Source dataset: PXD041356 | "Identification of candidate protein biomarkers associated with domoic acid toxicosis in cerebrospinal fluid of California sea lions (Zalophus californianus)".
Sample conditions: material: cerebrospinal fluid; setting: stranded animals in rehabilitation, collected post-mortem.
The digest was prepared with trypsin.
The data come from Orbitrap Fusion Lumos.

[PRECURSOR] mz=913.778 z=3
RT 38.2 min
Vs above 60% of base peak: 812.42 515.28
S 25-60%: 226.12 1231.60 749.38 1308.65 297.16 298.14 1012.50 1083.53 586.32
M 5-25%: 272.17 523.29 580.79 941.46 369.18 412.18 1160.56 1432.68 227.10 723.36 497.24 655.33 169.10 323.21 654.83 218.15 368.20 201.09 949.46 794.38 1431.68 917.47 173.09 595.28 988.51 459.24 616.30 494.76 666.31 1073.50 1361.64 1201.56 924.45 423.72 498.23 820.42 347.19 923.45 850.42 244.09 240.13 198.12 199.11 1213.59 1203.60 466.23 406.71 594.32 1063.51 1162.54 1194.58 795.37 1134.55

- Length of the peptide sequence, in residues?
  28 residues in total.

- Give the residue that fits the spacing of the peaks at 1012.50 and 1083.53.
  The gap is 71.03, which matches alanine (A), residue mass 71.04.

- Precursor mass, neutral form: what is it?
  Evaluating 3 × (m/z − 1.00728) gives 2738.312 Da.

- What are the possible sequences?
  AEPPKAEPEPAAGDAPQAAEPEAPAEAK, probability 99%

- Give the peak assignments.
    169.10 internal PA
  173.09 a2
  198.12 internal PQ-CO
  199.11 internal EP-CO
  201.09 b2
  218.15 y2
  226.12 internal PQ
  227.10 internal EP
  240.13 internal PAA
  244.09 internal AGD
  297.16 internal APQ
  298.14 b3
  323.21 internal PPK
  347.19 y3
  368.20 internal APQA
  369.18 internal EPAA
  406.71 y8²⁺
  412.18 internal DAPQ
  466.23 b9-H2O²⁺
  497.24 internal PQAAE
  515.28 y5
  523.29 b5
  586.32 y6
  594.32 b6
  595.28 internal PEAPAE
  654.83 y13²⁺
  655.33 y13²⁺+i
  812.42 y8
  820.42 b8
  923.45 y9-H2O
  924.45 y9-H2O+i
  941.46 y9
  949.46 b9
  1012.50 y10
  1073.50 y22²⁺
  1083.53 y11
  1194.58 y12-NH3
  1308.65 y13
  1431.68 b15
  1432.68 b15+i